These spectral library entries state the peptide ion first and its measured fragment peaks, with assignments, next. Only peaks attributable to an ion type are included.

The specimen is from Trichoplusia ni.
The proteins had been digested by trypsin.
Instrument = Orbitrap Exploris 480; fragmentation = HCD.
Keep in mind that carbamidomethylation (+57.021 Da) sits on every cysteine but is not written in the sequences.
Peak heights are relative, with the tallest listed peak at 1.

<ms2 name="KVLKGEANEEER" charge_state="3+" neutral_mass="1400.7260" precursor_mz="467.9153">
<mz>175.121 211.146 242.188 304.164 341.259 386.205 433.207 462.243 522.245 531.252 544.239 562.251 587.794 637.330 676.295 709.434 747.332 876.375 933.396 1061.494</mz>
<y>0.341 0.115 0.134 0.222 0.120 0.107 0.445 0.344 0.131 0.548 0.132 0.364 0.210 0.192 0.367 0.135 0.257 0.145 1.000 0.209</y>
<label>"y1" "b2-NH3" "internal LK" "y2" "b3" "internal KGEA" "y3" "parent-NH3³⁺" "y9-H2O²⁺" "y9²⁺" "y4-H2O" "y4" "y10²⁺" "y11²⁺" "y5" "b7-NH3" "y6" "y7" "y8" "y9"</label>
</ms2>
Est. probability: 0.99